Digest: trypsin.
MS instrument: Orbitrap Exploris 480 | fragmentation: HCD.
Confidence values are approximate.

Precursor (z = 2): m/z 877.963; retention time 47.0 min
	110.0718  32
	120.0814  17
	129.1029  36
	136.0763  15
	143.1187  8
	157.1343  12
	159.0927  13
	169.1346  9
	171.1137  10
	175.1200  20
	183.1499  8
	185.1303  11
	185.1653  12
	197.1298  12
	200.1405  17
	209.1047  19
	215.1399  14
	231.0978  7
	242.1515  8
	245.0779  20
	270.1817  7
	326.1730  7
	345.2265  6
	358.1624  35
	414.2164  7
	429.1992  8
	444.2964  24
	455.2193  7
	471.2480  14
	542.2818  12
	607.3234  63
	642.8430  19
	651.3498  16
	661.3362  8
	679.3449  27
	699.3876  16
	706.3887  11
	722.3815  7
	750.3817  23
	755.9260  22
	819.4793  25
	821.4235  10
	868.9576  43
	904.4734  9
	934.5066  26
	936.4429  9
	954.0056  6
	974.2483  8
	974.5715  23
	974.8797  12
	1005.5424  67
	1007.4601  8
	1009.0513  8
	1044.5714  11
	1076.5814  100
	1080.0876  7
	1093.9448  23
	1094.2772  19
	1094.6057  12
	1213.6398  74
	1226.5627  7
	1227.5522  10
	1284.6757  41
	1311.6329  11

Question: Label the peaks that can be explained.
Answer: 110.0718 [imm H], 120.0814 [imm F], 143.1187 [int. VA-CO], 157.1343 [int. LA-CO], 171.1137 [int. VA], 175.1200 [y1], 185.1303 [int. LA], 209.1047 [int. AH], 245.0779 [b2], 270.1817 [int. VVA], 345.2265 [y3], 358.1624 [b3], 444.2964 [y4], 471.2480 [b4], 542.2818 [b5], 607.3234 [y11++], 642.8430 [y12++], 651.3498 [a6], 661.3362 [b6-H2O], 679.3449 [b6], 699.3876 [y13++], 706.3887 [y6], 750.3817 [b7], 755.9260 [y14++], 819.4793 [y7], 821.4235 [b8], 868.9576 [parent-H2O++], 934.5066 [y8], 936.4429 [b9], 1005.5424 [y9], 1076.5814 [y10], 1213.6398 [y11], 1284.6757 [y12], 1311.6329 [b12]

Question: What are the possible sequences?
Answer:
* EDLLAHAADLFDVVAR: confident

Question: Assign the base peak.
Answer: m/z 1076.5814 is identified as y10, representing the last 10 residues (AADLFDVVAR), charge 1+.

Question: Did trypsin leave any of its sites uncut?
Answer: No site was missed.